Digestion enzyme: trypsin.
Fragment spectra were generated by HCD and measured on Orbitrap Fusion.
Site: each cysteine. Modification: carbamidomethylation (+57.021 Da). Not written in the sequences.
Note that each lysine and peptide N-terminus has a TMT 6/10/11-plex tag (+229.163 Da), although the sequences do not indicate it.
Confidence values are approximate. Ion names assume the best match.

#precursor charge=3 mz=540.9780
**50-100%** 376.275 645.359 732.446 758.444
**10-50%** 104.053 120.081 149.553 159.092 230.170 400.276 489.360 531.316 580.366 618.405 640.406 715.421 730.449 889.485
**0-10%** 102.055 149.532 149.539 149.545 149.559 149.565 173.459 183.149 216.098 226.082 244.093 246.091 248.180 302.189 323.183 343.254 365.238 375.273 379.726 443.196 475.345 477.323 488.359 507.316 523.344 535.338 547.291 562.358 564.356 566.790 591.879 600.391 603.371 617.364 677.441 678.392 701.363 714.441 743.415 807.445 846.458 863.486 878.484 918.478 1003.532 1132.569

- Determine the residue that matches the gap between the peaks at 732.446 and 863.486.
  The separation is 131.040, consistent with methionine (M) at residue mass 131.040.

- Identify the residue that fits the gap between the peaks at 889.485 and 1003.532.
  The match is asparagine (N): gap 114.047, residue mass 114.043.

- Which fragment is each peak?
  {"y1": 376.275, "y2": 489.360, "y3": 618.405, "y4": 732.446, "y5": 863.486, "b1": 343.254, "b2": 400.276, "b3": 531.316, "b4": 645.359, "b5": 758.444, "b6": 889.485, "b7": 1003.532, "b8": 1132.569, "y3-H2O": 600.391, "y4-H2O": 714.441, "y4-NH3": 715.421, "y5-NH3": 846.458, "a4": 617.364, "a5": 730.449, "internal NE-CO": 216.098, "internal NE-H2O": 226.082, "internal NE": 244.093, "internal MN": 246.091, "immonium E": 102.055, "immonium M": 104.053, "cleaved tag": 230.170}

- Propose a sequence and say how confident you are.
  {"LGMNLMNELK": "confident"}

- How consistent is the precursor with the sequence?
  With a calculated m/z of 540.9788, the error comes to -1.4 ppm.